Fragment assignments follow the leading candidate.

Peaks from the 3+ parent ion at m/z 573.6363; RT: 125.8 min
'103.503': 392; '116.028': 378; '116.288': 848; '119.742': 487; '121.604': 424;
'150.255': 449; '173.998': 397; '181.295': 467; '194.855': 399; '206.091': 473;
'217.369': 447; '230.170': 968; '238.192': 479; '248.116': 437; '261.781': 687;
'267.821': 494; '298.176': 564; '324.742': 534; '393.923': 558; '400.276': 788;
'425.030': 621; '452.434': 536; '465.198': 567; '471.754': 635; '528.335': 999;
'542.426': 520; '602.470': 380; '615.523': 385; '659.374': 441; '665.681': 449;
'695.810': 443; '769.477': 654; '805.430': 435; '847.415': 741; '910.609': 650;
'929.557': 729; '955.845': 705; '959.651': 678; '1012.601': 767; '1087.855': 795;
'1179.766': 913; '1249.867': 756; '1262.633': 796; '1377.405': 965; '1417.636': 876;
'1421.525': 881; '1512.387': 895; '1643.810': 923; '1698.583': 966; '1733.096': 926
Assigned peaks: 528.335 (b3+), 230.170 (intact tag), 400.276 (b2+), 847.415 (y7+), 659.374 (b4+)
ID: [+229.1629]-VAQMNVDLSVEER
ID confidence: strong
Competing matches: none
Monoisotopic mass: 1717.8872 Da | Precursor mass error: -0.1 ppm | Protein match: 14-3-3 protein epsilon (MGAL_10B038779, A0A8B6GKK5) | Protein's organism: Mytilus galloprovincialis | Measured neutral mass: 1717.887 Da

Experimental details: Source species: Mytilus galloprovincialis. Sample details: run type: fraction series; material: gills; mixed conditions: control, solvent control (acetone) and TDCPP 10 µg/L at 7 and 28 days; extract: high pH reversed-phase peptide fraction; fraction: fraction 3. Peptides were generated by digestion with trypsin. Note that the instrument was LTQ Orbitrap Elite.